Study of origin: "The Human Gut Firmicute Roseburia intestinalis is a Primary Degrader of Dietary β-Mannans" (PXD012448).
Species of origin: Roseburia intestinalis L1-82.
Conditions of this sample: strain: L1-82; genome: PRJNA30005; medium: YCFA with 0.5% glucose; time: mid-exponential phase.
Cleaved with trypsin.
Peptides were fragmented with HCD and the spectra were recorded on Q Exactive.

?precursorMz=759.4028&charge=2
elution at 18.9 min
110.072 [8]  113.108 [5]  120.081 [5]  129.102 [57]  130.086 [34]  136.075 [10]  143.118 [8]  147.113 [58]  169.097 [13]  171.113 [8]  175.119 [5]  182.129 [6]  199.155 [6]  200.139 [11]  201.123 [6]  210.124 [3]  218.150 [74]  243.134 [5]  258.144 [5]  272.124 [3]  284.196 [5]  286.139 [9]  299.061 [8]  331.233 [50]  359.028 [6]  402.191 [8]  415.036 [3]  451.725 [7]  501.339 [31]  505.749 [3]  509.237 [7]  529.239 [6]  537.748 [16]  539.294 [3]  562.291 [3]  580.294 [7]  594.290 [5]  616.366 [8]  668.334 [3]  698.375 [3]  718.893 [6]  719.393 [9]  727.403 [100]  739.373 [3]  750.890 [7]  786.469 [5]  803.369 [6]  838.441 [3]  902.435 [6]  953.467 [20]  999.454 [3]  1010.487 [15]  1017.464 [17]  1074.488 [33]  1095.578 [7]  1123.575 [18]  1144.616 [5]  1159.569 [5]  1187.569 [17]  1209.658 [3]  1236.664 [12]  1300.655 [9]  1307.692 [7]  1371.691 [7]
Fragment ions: y1 +K (147.11) | y2 +A (218.15) | y3 +L (331.23) | y5 +GI (501.34) | y6 +D (616.37) | y8 +AV (786.47) | y11 +TQE (1144.62) | b7 (803.37) | b7 2+ (402.19) | b8 +V (902.44) | b8 2+ (451.73) | b9 +D (1017.46) | b9 2+ (509.24) | b10 +G (1074.49) | b10 2+ (537.75) | b11 +I (1187.57) | b11 2+ (594.29) | b12 +L (1300.66) | b13 +A (1371.69) | y1-H2O (129.10) | y1-NH3 (130.09) | y2-H2O (200.14) | y2-NH3 (201.12) | b2-NH3 (169.10) | b9-H2O (999.45) | b10-NH3 2+ (529.24) | a11 (1159.57) | prec-NH3 2+ (750.89) | int AV-CO (143.12) | int AV (171.11) | int VDG (272.12) | int GIL (284.20) | int AVD (286.14)
Best match: GKM(+57.02)TQEAVDGILAK (prob. 0.60) or GK(+57.02)MTQEAVDGILAK (prob. 0.10) or other (prob. 0.30)
Too few site-determining ions to place the modification firmly.